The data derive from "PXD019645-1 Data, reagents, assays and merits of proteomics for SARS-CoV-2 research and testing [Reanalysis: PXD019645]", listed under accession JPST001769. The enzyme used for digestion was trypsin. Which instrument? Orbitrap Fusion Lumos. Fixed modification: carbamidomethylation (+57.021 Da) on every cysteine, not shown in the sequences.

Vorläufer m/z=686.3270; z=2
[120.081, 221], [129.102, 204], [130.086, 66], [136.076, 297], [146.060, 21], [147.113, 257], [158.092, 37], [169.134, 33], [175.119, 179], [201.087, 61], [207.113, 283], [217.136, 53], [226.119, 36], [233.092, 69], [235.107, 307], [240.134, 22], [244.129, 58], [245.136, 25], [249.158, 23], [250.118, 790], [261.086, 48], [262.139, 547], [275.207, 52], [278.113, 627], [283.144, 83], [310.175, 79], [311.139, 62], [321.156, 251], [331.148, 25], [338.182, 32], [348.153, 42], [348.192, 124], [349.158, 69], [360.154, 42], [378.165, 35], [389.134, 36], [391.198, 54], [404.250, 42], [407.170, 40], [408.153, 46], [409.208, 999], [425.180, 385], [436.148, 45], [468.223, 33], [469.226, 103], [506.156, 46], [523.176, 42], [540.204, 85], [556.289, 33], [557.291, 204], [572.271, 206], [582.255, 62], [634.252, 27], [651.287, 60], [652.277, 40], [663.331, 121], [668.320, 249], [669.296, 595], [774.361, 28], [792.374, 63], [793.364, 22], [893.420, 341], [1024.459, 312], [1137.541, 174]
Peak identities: y1 at 147.11; y2 at 275.21; y3 at 404.25; y6 at 663.33; y7 at 792.37; y8 at 893.42; y9 at 1024.46; y10 at 1137.54; b2 at 235.11; b3 at 348.19; y1-H2O at 129.10; y1-NH3 at 130.09; y7-H2O at 774.36; a2 at 207.11; immonium Y at 136.08
Peptide call: AYLMTEGSDEKK
Reliability: 99%
Also possible: nothing close
Chemical formula: C58H94N14O22S
Calculated monoisotopic mass: 1370.6388 Da
Bonds covered: 8 of 11
Measured neutral mass: 1370.639 Da
Residues the ladder does not order: A1-Y2, G7-D9